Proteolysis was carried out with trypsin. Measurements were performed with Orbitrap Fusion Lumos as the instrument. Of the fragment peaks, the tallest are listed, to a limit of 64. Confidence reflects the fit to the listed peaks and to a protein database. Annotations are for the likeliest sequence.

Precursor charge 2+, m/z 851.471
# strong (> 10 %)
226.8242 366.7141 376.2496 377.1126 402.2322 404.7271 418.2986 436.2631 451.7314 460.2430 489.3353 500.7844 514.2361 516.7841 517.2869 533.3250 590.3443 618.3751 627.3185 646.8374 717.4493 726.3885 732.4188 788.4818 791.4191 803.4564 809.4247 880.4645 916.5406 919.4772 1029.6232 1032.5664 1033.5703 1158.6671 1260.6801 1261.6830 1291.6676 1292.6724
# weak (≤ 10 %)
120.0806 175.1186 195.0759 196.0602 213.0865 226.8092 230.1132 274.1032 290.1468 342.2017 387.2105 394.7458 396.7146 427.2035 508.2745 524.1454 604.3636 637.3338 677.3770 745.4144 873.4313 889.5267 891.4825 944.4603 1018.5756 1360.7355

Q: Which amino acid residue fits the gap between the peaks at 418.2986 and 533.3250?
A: The gap amounts to 115.0264; the matching residue is asparagine (N) with deamidation at residue mass 115.0269.

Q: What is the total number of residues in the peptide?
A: It has 13 residues.

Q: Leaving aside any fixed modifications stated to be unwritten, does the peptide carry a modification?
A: Affirmative: a TMTpro tag on the N-terminus and deamidation on N2.

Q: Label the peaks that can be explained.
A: y2 +NP (230.11); b1 +(tmtpro)-I (418.30); b2 +N(deam) (533.33); b3 +G (590.34); b4 +S (677.38); b5 +N (791.42); b6 +Q (919.48); b7 +I (1032.57); b9 +LD (1260.68); y2-NH3 (213.09); a6 (891.48); b7 isotope (1033.57); b9 isotope (1261.68)

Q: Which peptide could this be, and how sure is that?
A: {"(tmtpro)-IN(deam)GSNQILDVINP": "firm, 99%"}

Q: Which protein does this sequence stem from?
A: Uncharacterized protein (Bd1357, Q6MNA3), residues 90 to 102.

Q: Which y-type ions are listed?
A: y2.

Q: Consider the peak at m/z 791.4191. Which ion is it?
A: m/z 791.4191: b5, the first 5 residues (INGSN), charge 1+.

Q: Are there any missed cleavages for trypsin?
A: Zero missed sites.